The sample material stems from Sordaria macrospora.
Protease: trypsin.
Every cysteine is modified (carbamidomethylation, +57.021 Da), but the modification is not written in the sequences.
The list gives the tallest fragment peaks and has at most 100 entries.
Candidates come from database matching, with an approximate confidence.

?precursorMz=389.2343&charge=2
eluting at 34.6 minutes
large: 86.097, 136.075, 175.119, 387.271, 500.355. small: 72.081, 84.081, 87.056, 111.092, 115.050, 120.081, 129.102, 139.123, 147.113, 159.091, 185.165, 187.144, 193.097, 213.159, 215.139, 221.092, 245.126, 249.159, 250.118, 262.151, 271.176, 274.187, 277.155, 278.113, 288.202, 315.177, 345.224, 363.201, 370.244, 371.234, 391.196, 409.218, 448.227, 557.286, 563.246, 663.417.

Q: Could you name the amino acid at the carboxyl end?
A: Arginine [R].

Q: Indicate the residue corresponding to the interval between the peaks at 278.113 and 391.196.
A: Measured gap 113.083 versus residue mass 113.084: a match to leucine or isoleucine (L/I).

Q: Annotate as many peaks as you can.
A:
- 175.119: y1 +R
- 288.202: y2 +L
- 387.271: y3 +V
- 500.355: y4 +L
- 663.417: y5 +Y
- 115.050: b2 +GG
- 278.113: b3 +Y
- 391.196: b4 +L
- 271.176: y2-NH3
- 370.244: y3-NH3
- 87.056: a2
- 250.118: a3
- 363.201: a4
- 185.165: LV-CO internal
- 193.097: GY-CO internal
- 213.159: LV internal
- 221.092: GY internal
- 249.159: YL-CO internal
- 277.155: YL internal
- 72.081: imm(V)
- 86.097: imm(L/I)
- 136.075: imm(Y)

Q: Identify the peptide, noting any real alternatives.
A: GGYLVLR (confident, 99%)

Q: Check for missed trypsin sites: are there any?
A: Zero missed sites.

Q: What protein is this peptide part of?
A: Ubiquitin thioesterase OTU (SMACR_03531, A0A8S9A5C9), residues 113 to 119.

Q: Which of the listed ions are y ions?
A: y1, y2, y3, y4 and y5.

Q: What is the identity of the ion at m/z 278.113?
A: Ion: b3. m/z: 278.113. Corresponds to the first 3 residues (GGY), charge 1+.